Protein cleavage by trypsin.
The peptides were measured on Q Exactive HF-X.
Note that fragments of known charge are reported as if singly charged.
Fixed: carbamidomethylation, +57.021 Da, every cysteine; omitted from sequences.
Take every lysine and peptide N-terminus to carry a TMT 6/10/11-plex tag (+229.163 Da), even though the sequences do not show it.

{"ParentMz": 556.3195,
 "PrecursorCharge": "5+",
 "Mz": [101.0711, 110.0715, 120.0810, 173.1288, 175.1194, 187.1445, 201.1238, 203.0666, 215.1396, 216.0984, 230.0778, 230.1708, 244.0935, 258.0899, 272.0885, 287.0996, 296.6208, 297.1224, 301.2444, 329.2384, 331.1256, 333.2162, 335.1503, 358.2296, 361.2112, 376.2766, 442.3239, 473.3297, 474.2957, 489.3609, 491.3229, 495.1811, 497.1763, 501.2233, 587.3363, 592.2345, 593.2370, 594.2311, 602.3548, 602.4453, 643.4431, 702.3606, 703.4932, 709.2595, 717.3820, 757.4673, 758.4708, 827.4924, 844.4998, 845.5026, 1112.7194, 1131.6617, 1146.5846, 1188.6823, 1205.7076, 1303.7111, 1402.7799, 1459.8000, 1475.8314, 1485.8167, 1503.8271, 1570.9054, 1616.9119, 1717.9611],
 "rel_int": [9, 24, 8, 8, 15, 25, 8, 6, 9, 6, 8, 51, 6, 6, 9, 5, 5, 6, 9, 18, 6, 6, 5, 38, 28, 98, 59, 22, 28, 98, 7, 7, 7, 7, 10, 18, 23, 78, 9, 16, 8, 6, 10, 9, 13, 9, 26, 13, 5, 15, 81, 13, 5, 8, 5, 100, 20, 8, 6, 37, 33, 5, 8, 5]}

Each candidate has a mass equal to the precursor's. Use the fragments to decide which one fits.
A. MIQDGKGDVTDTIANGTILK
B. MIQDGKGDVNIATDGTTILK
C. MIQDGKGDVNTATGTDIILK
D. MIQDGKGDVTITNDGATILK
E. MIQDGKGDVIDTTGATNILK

Chosen: D (MIQDGKGDVTITNDGATILK). b and y ions with a match: 13 for A, 12 for B, 11 for C, 15 for D and 11 for E.

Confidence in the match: almost certain
Annotated peaks:
- y1, 376.28
- y2, 489.36
- y3, 602.45
- y4, 703.49
- b1, 361.21
- b2, 474.30
- b3, 602.35
- b4, 717.38
- b6, 1131.66
- b7, 1188.68
- b8, 1303.71
- b9, 1402.78
- b10, 1503.83
- b11, 1616.91
- b12, 1717.96
- b10-H2O, 1485.82
- a1, 333.22
- a10, 1475.83
- int(VT-CO), 173.13
- int(TI-CO), 187.14
- int(VT), 201.12
- int(TI), 215.14
- int(TN), 216.10
- int(ND), 230.08
- int(QD), 244.09
- int(NDG), 287.10
- int(TND), 331.13
- int(DGKG), 587.34
- imm Q, 101.07
- tag ion, 230.17